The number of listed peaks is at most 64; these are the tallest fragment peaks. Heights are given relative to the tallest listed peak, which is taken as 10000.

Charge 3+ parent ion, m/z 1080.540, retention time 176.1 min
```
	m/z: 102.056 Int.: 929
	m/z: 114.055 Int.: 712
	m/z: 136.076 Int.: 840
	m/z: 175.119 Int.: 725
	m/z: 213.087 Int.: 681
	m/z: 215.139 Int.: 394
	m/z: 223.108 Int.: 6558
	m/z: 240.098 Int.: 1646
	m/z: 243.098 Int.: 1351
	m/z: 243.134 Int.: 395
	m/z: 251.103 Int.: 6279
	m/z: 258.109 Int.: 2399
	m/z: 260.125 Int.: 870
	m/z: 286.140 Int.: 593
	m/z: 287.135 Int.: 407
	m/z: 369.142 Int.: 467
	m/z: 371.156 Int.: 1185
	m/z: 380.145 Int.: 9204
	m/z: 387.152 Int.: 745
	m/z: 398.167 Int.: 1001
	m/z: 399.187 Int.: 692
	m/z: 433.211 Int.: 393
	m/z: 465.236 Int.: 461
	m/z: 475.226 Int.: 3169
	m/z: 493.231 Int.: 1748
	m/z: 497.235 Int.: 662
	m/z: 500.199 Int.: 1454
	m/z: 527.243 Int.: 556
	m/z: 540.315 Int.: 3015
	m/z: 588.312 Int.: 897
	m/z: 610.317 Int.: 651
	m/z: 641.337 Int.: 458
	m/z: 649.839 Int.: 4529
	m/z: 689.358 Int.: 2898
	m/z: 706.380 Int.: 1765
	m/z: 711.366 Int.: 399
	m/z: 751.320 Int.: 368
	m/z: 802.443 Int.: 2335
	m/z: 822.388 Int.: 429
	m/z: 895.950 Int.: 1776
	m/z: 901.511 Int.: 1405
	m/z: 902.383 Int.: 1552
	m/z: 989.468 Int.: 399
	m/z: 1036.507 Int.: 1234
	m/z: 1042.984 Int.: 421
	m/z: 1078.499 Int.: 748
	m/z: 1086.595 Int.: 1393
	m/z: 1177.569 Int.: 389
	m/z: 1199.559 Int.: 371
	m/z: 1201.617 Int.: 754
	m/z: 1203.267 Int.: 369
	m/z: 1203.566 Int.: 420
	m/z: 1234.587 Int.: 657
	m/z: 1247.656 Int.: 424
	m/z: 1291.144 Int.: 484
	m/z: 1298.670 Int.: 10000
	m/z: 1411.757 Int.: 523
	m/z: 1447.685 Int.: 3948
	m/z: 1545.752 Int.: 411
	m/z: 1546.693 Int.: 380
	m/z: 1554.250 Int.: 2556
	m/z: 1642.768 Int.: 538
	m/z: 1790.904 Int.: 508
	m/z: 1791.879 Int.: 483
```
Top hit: QEMATVASSSSLEKSYELPDGQVITIGNER
Certainty: very likely, 90%
Mods: none; Bonds covered: 12 of 29; Protein match: POTE ankyrin domain family member F (POTEF, A5A3E0); Protein positions: 925-954; Precursor neutral mass: 3238.598 Da; Order not shown by the fragments: Q1-E2, M3-K14, S15-E17, G21-Q22, G27-E29
Fragment assignments: E immonium = 102.056, Y immonium = 136.076, y1+ = 175.119, internal PD = 213.087, internal IT = 215.139, internal SY-CO = 223.108, b2-H2O+ = 240.098, internal LE = 243.134, internal SY = 251.103, b2+ = 258.109, y2-NH3+ = 287.135, internal SYE = 380.145, internal PDGQ = 398.167, y4+ = 475.226, internal SYEL = 493.231, internal PDGQV = 497.235, y5+ = 588.312, internal PDGQVI = 610.317, y12++ = 649.839, y6+ = 689.358, y13++ = 706.380, y7+ = 802.443, y16++ = 895.950, y8+ = 901.511, y10+ = 1086.595, y11+ = 1201.617, y12+ = 1298.670, y13+ = 1411.757, y16+ = 1790.904

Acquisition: The sample was obtained from Homo sapiens. Sample conditions: material: cells; extract: HLA class I bound peptides (immunoprecipitation); fraction: SCX fraction 1. Which fragmentation method? HCD.